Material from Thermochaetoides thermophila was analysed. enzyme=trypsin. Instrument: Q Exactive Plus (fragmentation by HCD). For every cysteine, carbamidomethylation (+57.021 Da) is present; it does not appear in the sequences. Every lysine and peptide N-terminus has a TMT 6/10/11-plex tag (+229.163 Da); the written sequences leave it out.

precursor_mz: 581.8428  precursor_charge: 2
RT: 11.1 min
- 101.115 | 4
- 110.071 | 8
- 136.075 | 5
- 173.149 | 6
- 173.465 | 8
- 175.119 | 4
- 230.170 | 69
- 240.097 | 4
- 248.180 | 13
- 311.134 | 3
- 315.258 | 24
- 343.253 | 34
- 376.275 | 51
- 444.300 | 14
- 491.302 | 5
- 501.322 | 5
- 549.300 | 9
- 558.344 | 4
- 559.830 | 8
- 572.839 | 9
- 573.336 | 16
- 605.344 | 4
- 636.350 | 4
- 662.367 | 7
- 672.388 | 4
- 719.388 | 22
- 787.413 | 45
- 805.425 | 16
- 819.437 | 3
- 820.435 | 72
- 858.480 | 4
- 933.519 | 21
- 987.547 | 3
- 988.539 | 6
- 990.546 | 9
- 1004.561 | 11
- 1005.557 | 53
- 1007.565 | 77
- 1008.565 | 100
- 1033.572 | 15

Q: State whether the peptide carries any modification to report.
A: Nope.

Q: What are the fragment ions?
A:
y1: 376.275
y2: 491.302
y3: 605.344
y4: 662.367
y5: 719.388
y6: 820.435
b1: 343.253
b2: 444.300
b3: 501.322
b4: 558.344
b5: 672.388
b6: 787.413
a1: 315.258
prec-H2O++: 572.839
prec-NH3++: 573.336
tag ion: 230.170

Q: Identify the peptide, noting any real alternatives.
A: ITGGNDK
Chance of being right: 0.99

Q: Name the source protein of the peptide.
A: 40S ribosomal protein S6 (CTHT_0005340, G0RY43, Chaetomium thermophilum), residues 52 to 58.

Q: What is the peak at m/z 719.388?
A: m/z 719.388 is labelled y5, which refers to the last 5 residues (GGNDK), charge 1+.